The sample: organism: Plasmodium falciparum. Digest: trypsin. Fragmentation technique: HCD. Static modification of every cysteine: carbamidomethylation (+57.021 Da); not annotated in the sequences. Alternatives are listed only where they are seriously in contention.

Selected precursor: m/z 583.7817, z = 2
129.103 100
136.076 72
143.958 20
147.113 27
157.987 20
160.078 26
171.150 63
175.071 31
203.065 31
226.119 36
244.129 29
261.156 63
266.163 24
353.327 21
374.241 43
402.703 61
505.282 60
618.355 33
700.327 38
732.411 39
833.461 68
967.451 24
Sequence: DSMTNIMLNK
Confidence: 99%
Modified residues: none
Chemical formula: C47H83N13O17S2
Monoisotopic mass: 1165.5471 Da
Intensity explained: 56%
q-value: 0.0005
Annotated peaks: 147.113 -> y1, 261.156 -> y2, 374.241 -> y3, 505.282 -> y4, 618.355 -> y5, 732.411 -> y6, 833.461 -> y7, 203.065 -> b2, 129.103 -> y1-18, 244.129 -> y2-17, 175.071 -> a2